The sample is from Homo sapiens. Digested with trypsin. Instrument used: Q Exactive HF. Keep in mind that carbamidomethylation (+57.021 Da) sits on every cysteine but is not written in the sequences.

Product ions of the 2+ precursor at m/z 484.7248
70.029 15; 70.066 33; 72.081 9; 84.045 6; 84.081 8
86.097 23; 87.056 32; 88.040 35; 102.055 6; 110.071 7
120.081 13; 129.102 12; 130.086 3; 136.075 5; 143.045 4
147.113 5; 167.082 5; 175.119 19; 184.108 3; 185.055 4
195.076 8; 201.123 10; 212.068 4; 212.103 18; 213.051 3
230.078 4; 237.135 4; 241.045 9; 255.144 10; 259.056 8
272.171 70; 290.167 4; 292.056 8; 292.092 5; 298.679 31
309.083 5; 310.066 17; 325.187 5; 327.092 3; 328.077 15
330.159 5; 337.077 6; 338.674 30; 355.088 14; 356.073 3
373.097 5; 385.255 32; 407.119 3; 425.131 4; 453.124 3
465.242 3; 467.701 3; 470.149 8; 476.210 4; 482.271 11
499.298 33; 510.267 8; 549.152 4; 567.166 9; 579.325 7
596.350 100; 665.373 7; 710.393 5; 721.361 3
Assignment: [Formyl]-DDNPNLPR
Probability: 80%
Annotation: 70.07 is P immonium; 86.10 is L/I immonium; 87.06 is N immonium; 88.04 is D immonium; 175.12 is y1; 184.11 is NP-28 internal; 212.10 is NP internal; 230.08 is DN internal; 241.05 is b2-18; 255.14 is y2-17; 259.06 is b2; 272.17 is y2; 290.17 is y5-17^2; 298.68 is y5^2; 325.19 is PNL internal; 355.09 is b3-18; 356.07 is b3-17; 373.10 is b3; 385.26 is y3; 453.12 is b4-17; 470.15 is b4; 476.21 is parent-17^2; 482.27 is y4-17; 499.30 is y4; 567.17 is b5-17; 579.33 is y5-17; 596.35 is y5; 710.39 is y6